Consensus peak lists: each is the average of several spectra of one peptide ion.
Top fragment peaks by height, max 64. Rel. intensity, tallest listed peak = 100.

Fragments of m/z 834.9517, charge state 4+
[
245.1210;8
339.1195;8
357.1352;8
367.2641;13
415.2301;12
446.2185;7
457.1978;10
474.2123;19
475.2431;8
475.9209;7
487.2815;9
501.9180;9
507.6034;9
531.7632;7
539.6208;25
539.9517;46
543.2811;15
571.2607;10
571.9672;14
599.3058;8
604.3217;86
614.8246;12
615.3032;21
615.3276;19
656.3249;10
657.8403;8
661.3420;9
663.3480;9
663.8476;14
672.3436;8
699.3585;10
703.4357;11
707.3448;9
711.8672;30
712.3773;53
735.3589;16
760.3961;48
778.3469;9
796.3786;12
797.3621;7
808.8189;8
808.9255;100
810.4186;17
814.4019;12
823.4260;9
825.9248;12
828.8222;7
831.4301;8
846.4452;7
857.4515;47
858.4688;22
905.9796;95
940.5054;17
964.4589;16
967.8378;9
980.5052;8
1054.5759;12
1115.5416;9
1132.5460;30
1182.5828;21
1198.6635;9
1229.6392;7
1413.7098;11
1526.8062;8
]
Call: TVEGSPPQPAPAPLALPPPPPPPPSVLHGQTHR
How sure: fairly high, 90%
Theoretical neutral mass: 3335.7779 Da | Residues whose order the peaks leave open: T1-S5, P7-Q8, P9-A10, P11-A12, L14-A15, P23-L27, H28-R33
Assigned peaks:
ion	m/z
y6	735.3589
y11^2	614.8246
y12^2	663.3480
y13^2	711.8672
y14^2	760.3961
y15^2	808.9255
y15^3	539.6208
y16^2	857.4515
y16^3	571.9672
y17^2	905.9796
y17^3	604.3217
y20^2	1054.5759
b5	474.2123
b6	571.2607
b8	796.3786
b10	964.4589
b12	1132.5460
b15	1413.7098
b16	1526.8062
b8-H2O	778.3469
b12-NH3	1115.5416
a5	446.2185
y15^3 iso1	539.9517
y12^2 iso1	663.8476

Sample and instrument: This one is from Zea mays. The experiment used CID for fragmentation.